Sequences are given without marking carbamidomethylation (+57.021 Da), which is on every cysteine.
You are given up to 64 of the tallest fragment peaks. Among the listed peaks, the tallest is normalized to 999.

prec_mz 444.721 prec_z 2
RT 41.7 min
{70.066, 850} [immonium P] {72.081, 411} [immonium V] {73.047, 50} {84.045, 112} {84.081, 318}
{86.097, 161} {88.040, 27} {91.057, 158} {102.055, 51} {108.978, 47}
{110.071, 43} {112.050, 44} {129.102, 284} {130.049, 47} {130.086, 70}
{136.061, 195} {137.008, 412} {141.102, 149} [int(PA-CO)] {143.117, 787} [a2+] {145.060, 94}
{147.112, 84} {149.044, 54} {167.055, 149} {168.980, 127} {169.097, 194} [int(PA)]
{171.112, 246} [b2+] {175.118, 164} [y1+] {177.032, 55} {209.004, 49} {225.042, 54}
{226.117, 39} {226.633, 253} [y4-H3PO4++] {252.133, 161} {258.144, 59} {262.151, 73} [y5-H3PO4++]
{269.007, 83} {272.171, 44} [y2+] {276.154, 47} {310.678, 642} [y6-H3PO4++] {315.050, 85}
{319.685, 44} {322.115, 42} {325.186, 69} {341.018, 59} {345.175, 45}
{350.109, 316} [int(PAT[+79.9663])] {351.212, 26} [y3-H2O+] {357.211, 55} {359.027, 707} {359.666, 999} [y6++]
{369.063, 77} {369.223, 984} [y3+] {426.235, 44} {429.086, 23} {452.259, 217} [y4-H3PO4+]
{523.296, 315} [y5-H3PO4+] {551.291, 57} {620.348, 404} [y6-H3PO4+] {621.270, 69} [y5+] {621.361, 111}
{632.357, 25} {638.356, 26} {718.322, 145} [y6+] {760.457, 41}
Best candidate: AVPAT[+79.9663]PPR
Reliability: 99%
Other contenders: n/a
PTMs: phosphorylation on T5
Monoisotopic mass: 887.4266 Da
Bonds covered: 5 of 7
Measured neutral mass: 887.427 Da
Residues the ladder does not order: A1-V2, A4-T5

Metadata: Species in the dataset: Macaca mulatta and Rattus norvegicus. The protease here was trypsin. The mass spectrometer was Q Exactive.